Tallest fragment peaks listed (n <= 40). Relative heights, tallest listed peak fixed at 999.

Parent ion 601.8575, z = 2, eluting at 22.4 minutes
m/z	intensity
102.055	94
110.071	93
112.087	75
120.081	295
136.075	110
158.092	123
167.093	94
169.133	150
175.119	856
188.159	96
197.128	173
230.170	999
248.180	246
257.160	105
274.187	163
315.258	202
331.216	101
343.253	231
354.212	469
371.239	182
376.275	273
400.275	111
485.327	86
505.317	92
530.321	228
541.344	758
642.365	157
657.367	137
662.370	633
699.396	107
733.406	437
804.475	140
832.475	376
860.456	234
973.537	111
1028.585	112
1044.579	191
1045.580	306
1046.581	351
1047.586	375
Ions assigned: {"y1": 175.119, "y2": 274.187, "y3": 371.239, "y5": 541.344, "y8": 860.456, "b1": 343.253, "b2": 400.275, "b4": 662.370, "b5": 733.406, "b6": 832.475, "y1-NH3": 158.092, "y2-NH3": 257.160, "y3-NH3": 354.212, "a1": 315.258, "a6": 804.475, "internal VP-CO": 169.133, "internal VP": 197.128, "immonium R-NH3": 112.087, "immonium F": 120.081, "tag ion": 230.170}
Rank 1: [TMT6plex]-LGFDAVPVR [99%]
Calculated mass: 1201.7022 Da | Intensity explained: 67% | Backbone bonds with an ion: 7 of 8 | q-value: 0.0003 | Source protein: GTPase Der (der, A0A222EWN4) | Location: 445-453 | Precursor neutral mass: 1201.700 Da

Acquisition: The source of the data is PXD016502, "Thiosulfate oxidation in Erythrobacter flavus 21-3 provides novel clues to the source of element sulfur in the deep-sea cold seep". The sample was sourced from Qipengyuania flava. Sample details: strain: 21-3; genome: CP032228; material: cells; genotype: wild type; medium: 2216E marine broth in artificial seawater. The proteins had been digested by trypsin. Recorded with HCD fragmentation (instrument: Q Exactive Plus).